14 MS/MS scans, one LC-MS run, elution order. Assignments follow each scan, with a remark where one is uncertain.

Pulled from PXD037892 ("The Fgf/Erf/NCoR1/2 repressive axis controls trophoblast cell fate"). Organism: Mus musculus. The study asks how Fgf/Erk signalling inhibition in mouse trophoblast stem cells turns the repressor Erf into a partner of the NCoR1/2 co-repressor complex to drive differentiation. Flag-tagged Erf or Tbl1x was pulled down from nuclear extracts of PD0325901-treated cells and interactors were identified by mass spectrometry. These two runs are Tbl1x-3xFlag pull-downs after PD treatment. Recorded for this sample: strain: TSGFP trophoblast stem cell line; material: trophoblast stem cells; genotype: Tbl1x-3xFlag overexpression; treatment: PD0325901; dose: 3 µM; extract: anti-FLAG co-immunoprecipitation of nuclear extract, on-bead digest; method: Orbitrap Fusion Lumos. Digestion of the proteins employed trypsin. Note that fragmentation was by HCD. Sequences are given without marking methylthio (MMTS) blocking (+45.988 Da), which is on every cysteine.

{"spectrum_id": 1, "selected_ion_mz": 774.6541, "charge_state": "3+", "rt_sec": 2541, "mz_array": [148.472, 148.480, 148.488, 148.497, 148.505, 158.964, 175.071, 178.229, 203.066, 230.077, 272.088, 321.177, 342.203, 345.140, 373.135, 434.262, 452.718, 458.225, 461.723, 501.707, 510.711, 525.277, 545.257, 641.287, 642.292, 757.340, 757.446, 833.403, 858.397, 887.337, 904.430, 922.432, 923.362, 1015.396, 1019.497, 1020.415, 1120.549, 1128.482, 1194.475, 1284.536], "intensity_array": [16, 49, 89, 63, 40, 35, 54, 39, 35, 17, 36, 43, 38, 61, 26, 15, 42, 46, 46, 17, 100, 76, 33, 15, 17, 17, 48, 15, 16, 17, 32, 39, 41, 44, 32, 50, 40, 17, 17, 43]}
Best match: DSSTETEHQLSSPGSSS[Phospho]PGHSK, moderate, 70% or DSSTETEHQLSSPGSS[Phospho]SPGHSK, very weak, 10% or DSSTETEHQLSSPGS[Phospho]SSPGHSK, very weak, 5%
Species: Mus musculus; Measured neutral mass: 2320.940 Da
What each peak is for the first candidate:
175.071,a2
203.066,b2
272.088,b3-H2O
373.135,b4-H2O
461.723,y10-H3PO4^2+
501.707,y10-H2O^2+
510.711,y10^2+
525.277,y5
887.337,b8
922.432,y10-H3PO4
923.362,y9
1015.396,b9
1020.415,y10
1128.482,b10
1194.475,y12
1284.536,b12-H2O

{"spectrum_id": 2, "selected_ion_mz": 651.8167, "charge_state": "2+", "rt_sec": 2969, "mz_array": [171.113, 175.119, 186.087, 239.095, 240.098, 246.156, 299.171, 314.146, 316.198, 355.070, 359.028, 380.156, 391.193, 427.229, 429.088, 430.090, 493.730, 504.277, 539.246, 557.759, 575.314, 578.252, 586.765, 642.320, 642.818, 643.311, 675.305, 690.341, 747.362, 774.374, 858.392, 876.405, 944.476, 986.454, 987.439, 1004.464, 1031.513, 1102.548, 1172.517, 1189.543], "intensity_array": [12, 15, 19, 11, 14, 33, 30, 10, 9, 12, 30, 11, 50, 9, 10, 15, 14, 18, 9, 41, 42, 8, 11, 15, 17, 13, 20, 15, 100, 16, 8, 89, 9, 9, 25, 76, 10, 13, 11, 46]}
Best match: IGQQEGDAISER, very strong, 99%
Calculated monoisotopic mass: 1301.6212 Da; Intensity explained: 73%; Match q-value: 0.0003; Species: Mus musculus; Measured neutral mass: 1301.619 Da; Order taken from the database: S10-E11
What each peak is:
171.113,b2
175.119,y1
186.087,int(GQ)
299.171,b3
314.146,int(GQQ)
391.193,y3
427.229,b4
493.730,y9-H2O^2+
504.277,y4
539.246,b5-NH3
557.759,y10-H2O^2+
575.314,y5
586.765,y11-NH3^2+
642.818,precursor-H2O^2+
690.341,y6
747.362,y7
858.392,y8-H2O
876.405,y8
986.454,y9-H2O
987.439,y9-NH3
1004.464,y9
1172.517,y11-NH3
1189.543,y11

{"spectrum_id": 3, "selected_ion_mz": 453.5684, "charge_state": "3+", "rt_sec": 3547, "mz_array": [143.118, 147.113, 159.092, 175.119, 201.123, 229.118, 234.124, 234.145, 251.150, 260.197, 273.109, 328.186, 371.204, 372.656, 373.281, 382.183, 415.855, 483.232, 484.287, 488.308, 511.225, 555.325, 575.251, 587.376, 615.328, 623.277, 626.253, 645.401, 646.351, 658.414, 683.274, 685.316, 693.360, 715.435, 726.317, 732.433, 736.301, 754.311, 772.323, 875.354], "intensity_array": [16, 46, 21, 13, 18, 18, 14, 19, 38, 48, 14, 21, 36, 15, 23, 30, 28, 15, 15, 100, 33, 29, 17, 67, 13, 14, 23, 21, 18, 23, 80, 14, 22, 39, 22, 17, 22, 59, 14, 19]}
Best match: ENREN[Deamidated]GAVDIIK, strong, 95%
Calculated monoisotopic mass: 1357.6838 Da; Intensity explained: 59%; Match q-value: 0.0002; Species: Mus musculus; Measured neutral mass: 1357.683 Da; Order taken from the database: N2-N5
What each peak is:
147.113,y1
201.123,int(DI-CO)
229.118,int(DI)
260.197,y2
328.186,int(VDI)
373.281,y3
382.183,b3-H2O
488.308,y4
511.225,b4-H2O
587.376,y5
615.328,y11^2+
626.253,b5-H2O
658.414,y6
683.274,b6-H2O
715.435,y7
754.311,b7-H2O
772.323,b7

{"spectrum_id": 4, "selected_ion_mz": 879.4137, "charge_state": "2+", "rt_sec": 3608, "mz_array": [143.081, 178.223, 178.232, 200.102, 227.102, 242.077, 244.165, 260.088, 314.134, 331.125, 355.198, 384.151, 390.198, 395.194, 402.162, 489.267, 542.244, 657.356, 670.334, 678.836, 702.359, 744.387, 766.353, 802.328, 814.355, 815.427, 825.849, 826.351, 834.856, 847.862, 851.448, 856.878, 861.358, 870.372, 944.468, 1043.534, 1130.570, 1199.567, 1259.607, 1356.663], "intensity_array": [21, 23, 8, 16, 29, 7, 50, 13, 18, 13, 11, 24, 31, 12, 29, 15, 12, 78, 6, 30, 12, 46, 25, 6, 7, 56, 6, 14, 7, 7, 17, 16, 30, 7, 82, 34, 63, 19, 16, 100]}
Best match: AAGSDPESVEASPAVNEK, very strong, 99%
Calculated monoisotopic mass: 1756.8115 Da; Intensity explained: 74%; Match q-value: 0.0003; Species: Mus musculus; Measured neutral mass: 1756.813 Da; Termini: one end was not made by the enzyme; Order taken from the database: S4-D5, P13-A14, N16-K18
What each peak is:
143.081,b2
200.102,b3
227.102,int(PE)
242.077,int(GSD-H2O)
260.088,int(GSD)
314.134,int(PES)
331.125,int(AGSD)
355.198,int(SPAV)
384.151,b5-H2O
390.198,y3
402.162,b5
489.267,y4
542.244,int(PESVE)
657.356,y6
678.836,y13^2+
744.387,y7
814.355,b9
815.427,y8
944.468,y9
1043.534,y10
1130.570,y11
1259.607,y12
1356.663,y13

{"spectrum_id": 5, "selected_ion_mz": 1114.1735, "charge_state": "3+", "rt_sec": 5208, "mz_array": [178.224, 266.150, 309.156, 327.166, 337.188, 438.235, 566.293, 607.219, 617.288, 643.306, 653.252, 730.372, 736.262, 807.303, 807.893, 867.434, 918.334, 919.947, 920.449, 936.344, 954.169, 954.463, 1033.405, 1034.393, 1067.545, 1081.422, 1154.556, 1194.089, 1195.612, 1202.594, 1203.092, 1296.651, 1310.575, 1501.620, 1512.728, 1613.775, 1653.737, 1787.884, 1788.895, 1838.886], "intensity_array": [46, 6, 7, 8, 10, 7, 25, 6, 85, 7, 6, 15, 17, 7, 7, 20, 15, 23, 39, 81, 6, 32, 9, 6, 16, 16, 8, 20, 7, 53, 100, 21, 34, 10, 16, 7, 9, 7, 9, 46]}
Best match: KCEAEEAEPPAATQPQTSETQISHLPESER as its M+1 isotope, strong, 95%
Calculated monoisotopic mass: 3338.5031 Da; Intensity explained: 79%; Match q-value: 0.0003; Species: Mus musculus; Measured neutral mass: 3339.499 Da (M+1 peak); Order taken from the database: K1-E5, P10-Q14, P15-Q16, S18-E19, P26-R30
What each peak is:
266.150,int(PPA)
309.156,int(TQP-H2O)
327.166,int(TQP)
337.188,int(PPAA)
438.235,int(PPAAT)
566.293,int(PPAATQ)
607.219,b5
617.288,y5
730.372,y6
736.262,b6
807.303,b7
867.434,y7
918.334,b8-H2O
919.947,y16^2+
920.449,y16^2+ iso1
936.344,b8
954.463,y8
1033.405,b9
1067.545,y9
1195.612,y10
1202.594,y22^2+
1203.092,y22^2+ iso1
1296.651,y11
1501.620,b14
1512.728,y13
1613.775,y14
1838.886,y16

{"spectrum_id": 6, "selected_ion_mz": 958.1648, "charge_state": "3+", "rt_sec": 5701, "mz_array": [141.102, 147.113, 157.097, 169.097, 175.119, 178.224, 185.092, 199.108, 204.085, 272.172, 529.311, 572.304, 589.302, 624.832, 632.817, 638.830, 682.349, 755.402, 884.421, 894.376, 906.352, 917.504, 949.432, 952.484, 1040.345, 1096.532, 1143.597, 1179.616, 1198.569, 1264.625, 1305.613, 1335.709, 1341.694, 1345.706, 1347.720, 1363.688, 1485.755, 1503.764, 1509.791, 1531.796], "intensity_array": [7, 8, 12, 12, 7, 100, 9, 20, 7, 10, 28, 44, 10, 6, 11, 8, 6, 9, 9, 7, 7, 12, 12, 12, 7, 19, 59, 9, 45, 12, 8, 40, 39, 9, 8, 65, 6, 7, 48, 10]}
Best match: SPPVSVNRN[Deamidated]SGPAVPAPTPEGVQAVNTTK, moderate, 75% or SPPVSVN[Deamidated]RNSGPAVPAPTPEGVQAVNTTK, very weak, 10%
Species: Mus musculus; Measured neutral mass: 2871.473 Da
What each peak is for the first candidate:
141.102,int(PA-CO)
147.113,y1
157.097,a2
169.097,int(PA)
185.092,b2
199.108,int(PT)
572.304,y11^2+
632.817,b13^2+
682.349,b14^2+
755.402,y15^2+
917.504,y9
952.484,b9
1096.532,b11
1143.597,y11
1264.625,b13
1341.694,y13
1363.688,b14
1509.791,y15
1531.796,b16

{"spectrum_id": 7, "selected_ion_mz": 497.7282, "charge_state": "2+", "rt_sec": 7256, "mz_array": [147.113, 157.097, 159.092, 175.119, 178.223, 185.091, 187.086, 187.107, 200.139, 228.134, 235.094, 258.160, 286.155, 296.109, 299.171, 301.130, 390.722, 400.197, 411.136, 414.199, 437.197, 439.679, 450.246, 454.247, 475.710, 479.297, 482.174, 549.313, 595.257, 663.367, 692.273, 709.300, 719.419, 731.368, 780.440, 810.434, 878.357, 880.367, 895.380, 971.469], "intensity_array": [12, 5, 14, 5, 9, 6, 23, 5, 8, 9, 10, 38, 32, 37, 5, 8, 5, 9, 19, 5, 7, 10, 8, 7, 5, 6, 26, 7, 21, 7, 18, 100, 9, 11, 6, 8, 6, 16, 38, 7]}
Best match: VWNLAN[Deamidated]CK, very strong, 99%
Calculated monoisotopic mass: 993.4412 Da; Intensity explained: 71%; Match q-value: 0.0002; Species: Mus musculus; Measured neutral mass: 993.442 Da; Order taken from the database: none
What each peak is:
147.113,y1
159.092,imm. W
200.139,int(NL-CO)
228.134,int(NL)
258.160,a2
286.155,b2
296.109,y2
299.171,int(NLA)
301.130,int(WN)
400.197,b3
411.136,y3
414.199,int(NLAN[Deamidated])
439.679,y7-NH3^2+
482.174,y4
595.257,y5
692.273,y6-NH3
709.300,y6
878.357,y7-NH3
895.380,y7

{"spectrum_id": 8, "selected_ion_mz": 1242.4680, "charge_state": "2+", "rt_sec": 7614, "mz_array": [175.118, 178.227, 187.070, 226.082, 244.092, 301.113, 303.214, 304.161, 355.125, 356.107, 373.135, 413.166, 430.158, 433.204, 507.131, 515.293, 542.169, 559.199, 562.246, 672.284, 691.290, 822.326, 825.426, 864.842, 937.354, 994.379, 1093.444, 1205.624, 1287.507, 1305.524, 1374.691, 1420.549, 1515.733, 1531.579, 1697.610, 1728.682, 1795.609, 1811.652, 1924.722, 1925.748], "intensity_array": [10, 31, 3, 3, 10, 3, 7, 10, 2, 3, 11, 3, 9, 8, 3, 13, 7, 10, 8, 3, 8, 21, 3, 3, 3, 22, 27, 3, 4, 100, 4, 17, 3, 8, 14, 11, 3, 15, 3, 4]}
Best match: DANEELNCQDPDVGDMEEEER as its M+1 isotope, very strong, 99%
Calculated monoisotopic mass: 2481.9206 Da; Intensity explained: 79%; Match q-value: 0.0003; Species: Mus musculus; Measured neutral mass: 2482.921 Da (M+1 peak); Order taken from the database: D1-A2, C8-Q9, P11-D12
What each peak is:
175.118,y1
187.070,b2
226.082,int(NE-H2O)
244.092,int(NE)
301.113,b3
304.161,y2
355.125,int(NEE-H2O)
373.135,int(NEE)
430.158,b4
433.204,y3
507.131,int(NCQD)
542.169,b5-NH3
559.199,b5
562.246,y4
672.284,b6
691.290,y5
822.326,y6
937.354,y7
994.379,y8
1093.444,y9
1287.507,y11-H2O
1305.524,y11
1420.549,y12
1531.579,y13-NH3
1697.610,y14
1811.652,y15
1924.722,y16

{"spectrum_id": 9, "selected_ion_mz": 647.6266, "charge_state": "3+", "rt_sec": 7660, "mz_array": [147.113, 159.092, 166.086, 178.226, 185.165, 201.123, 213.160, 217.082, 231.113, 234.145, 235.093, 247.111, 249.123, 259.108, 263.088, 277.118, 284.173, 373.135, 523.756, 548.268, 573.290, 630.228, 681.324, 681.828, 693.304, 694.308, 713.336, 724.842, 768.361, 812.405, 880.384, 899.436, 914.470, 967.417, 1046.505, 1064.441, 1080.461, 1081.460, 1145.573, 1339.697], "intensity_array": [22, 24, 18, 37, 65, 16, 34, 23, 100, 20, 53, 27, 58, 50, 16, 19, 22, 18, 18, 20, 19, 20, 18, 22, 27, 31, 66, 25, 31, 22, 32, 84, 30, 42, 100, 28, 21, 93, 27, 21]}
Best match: EFESSSEVFSVWQDHK, very strong, 99%
Calculated monoisotopic mass: 1939.8588 Da; Intensity explained: 46%; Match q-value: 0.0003; Species: Mus musculus; Measured neutral mass: 1939.858 Da; Termini: one end was not made by the enzyme; Order taken from the database: E1-F2, S6-E7, W12-D14
What each peak is:
147.113,y1
159.092,imm. W
217.082,int(ES)
249.123,a2
259.108,b2-H2O
277.118,b2
284.173,y2
523.756,y8^2+
573.290,y9^2+
681.324,y11^2+
681.828,y11^2+ iso1
713.336,y5
724.842,y12^2+
768.361,y13^2+
812.405,y6
899.436,y7
1046.505,y8
1145.573,y9

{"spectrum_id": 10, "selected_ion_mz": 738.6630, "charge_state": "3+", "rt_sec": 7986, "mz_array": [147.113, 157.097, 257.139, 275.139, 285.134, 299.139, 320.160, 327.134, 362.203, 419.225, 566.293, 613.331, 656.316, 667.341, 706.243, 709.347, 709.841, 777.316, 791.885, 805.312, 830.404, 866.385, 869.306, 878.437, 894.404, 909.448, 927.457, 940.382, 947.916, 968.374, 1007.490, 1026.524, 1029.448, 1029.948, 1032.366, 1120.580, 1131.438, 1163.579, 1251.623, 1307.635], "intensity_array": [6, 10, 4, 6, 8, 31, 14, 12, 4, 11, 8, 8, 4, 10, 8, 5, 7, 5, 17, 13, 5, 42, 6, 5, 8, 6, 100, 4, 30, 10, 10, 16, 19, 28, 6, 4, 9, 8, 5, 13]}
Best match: GVYYCFQGSHVPYTFGGGTK, very strong, 99%
Calculated monoisotopic mass: 2212.9710 Da; Intensity explained: 78%; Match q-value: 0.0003; Measured neutral mass: 2212.967 Da; Termini: one end was not made by the enzyme; Order taken from the database: G1-V2, F6-Q7, G8-S9, G17-T19
What each peak is:
147.113,y1
157.097,b2
275.139,y6-NH3^2+
299.139,int(YY-CO)
320.160,b3
327.134,int(YY)
362.203,y4
419.225,y5
566.293,y6
667.341,y7
709.347,y14-H2O^2+
709.841,y14-NH3^2+
791.885,y15^2+
830.404,y8
866.385,y16^2+
909.448,y9-H2O
927.457,y9
947.916,y17^2+
1026.524,y10
1029.448,y18^2+
1029.948,y18^2+ iso1
1163.579,y11
1307.635,y13

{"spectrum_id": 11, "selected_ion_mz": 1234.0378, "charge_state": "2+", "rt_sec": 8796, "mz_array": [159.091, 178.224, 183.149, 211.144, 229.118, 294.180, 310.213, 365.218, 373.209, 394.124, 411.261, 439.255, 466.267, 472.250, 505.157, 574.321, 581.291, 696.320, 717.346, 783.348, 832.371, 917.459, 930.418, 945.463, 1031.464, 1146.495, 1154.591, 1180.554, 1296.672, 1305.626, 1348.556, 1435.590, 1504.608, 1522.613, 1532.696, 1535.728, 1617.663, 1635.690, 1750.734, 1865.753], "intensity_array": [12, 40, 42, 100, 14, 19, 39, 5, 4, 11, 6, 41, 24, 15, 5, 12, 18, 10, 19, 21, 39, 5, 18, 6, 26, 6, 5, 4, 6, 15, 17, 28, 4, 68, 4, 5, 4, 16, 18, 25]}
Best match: PLVEYDDISSDSDTFSDDTAFK, very strong, 99%
Calculated monoisotopic mass: 2466.0598 Da; Intensity explained: 83%; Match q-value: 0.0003; Species: Mus musculus; Measured neutral mass: 2466.061 Da; Order taken from the database: P1-L2, D11-S12, F21-K22
What each peak is:
183.149,a2
211.144,b2
229.118,int(VE)
294.180,y2
310.213,b3
365.218,y3
394.124,int(YDD)
411.261,a4
439.255,b4
466.267,y4
581.291,y5
696.320,y6
717.346,b6
783.348,y7
832.371,b7
917.459,a8
930.418,y8
945.463,b8
1031.464,y9
1146.495,y10
1348.556,y12
1435.590,y13
1504.608,y14-H2O
1522.613,y14
1635.690,y15
1750.734,y16
1865.753,y17

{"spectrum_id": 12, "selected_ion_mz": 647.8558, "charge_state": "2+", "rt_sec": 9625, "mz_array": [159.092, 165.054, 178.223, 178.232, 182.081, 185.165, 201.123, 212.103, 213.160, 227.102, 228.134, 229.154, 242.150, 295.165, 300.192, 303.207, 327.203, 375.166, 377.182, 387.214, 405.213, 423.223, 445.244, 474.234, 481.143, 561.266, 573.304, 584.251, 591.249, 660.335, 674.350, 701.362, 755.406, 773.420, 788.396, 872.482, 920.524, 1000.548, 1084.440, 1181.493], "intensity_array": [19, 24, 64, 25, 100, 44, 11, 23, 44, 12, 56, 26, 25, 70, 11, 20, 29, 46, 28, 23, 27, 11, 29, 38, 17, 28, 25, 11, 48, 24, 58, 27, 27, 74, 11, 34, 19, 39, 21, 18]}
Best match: VLSPNYVVQLY, very strong, 99%
Calculated monoisotopic mass: 1293.6969 Da; Intensity explained: 57%; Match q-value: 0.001; Species: Mus musculus; Measured neutral mass: 1293.697 Da; Termini: one end was not made by the enzyme; Order taken from the database: V1-L2, P4-Y6
What each peak is:
182.081,y1
185.165,a2
213.160,b2
295.165,y2
300.192,b3
327.203,int(VVQ)
375.166,int(PNY)
377.182,int(NYV)
405.213,y3-H2O
423.223,y3
474.234,int(PNYV)
573.304,int(PNYVV)
674.350,b6
701.362,int(PNYVVQ)
755.406,b7-H2O
773.420,b7
872.482,b8
1000.548,b9

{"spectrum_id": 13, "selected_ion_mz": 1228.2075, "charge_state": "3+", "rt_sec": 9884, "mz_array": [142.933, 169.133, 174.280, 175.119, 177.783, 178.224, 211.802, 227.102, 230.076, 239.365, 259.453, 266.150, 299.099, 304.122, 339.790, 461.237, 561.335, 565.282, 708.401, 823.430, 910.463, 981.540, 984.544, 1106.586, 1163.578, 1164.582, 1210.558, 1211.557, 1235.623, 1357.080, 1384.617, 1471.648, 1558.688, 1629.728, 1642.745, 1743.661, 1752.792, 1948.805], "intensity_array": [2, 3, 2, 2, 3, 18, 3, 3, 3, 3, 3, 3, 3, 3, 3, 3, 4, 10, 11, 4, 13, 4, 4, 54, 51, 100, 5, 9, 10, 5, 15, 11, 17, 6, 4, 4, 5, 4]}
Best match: DNSFQYTIPHEDSLSGSSSASSCEPVSDFTATLR as its M+1 isotope, strong, 90%
Calculated monoisotopic mass: 3680.5883 Da; Intensity explained: 40%; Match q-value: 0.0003; Measured neutral mass: 3681.601 Da (M+1 peak); Order taken from the database: D1-N2, S3-I8, P9-S19, P25-V26, T30-L33
What each peak is:
175.119,y1
230.076,b2
299.099,b3-H2O
561.335,y5
708.401,y6
823.430,y7
910.463,y8
1106.586,y10
1235.623,y11
1357.080,y26^2+
1384.617,y12
1471.648,y13
1558.688,y14
1629.728,y15
1948.805,b18-NH3

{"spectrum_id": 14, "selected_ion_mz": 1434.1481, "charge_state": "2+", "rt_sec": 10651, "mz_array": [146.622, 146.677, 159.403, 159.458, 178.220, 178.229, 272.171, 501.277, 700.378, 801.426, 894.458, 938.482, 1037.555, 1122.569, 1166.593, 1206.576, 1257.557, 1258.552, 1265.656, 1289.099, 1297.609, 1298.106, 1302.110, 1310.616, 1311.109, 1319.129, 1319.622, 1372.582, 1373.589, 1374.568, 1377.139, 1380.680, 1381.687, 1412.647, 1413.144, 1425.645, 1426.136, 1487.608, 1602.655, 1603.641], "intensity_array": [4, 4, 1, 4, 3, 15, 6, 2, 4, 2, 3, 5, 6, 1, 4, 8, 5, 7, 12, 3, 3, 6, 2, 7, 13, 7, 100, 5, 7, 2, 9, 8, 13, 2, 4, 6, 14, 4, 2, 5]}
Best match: DDPEVQFSWFVDDVEVHTAQTQPR, carrying a sodium ion in place of a proton (+21.982 Da) at an undetermined site, weak, 40%
Measured neutral mass: 2866.282 Da
What each peak is:
272.171,y2
501.277,y4
700.378,y6
801.426,y7
938.482,y8
1037.555,y9
1166.593,y10
1265.656,y11
1372.582,b11
1373.589,b11 iso1
1380.680,y12
1381.687,y12 iso1
1425.645,precursor-NH3^2+
1426.136,precursor-NH3^2+ iso1
1487.608,b12
1602.655,b13